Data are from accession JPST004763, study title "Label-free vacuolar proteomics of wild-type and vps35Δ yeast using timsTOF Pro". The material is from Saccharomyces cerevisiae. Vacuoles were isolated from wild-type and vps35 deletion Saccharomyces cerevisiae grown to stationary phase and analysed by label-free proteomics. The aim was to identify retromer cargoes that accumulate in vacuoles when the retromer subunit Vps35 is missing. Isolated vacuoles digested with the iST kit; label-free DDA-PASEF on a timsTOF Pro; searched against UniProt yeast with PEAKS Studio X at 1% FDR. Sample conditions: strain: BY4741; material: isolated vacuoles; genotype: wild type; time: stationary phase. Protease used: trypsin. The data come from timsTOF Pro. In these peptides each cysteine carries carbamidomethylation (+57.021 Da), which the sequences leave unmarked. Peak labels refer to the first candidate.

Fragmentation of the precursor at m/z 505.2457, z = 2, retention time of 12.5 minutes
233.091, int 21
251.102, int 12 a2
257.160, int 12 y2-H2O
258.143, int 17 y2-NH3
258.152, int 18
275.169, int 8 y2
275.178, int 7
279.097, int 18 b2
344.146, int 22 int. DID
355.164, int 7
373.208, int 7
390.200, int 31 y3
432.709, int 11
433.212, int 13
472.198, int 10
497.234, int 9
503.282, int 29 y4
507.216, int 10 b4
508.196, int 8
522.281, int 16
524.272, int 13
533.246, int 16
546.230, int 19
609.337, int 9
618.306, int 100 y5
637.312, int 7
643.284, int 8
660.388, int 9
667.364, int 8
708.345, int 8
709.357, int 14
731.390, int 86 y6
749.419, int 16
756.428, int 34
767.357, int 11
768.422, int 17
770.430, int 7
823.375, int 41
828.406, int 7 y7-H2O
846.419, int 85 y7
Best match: YDIDIDQK
Conf.: 0.99
Monoisotopic mass: 1008.4764 Da
Precursor mass error: +0.5 ppm
Share of listed intensity explained: 54%
Cleavages seen: 6 of 7
Protein match: Putative glucokinase-2 (EMI2, Q04409)
Location: 305-312
Taxon: Saccharomyces cerevisiae
Measured neutral mass: 1008.477 Da
Order taken from the database: Q7-K8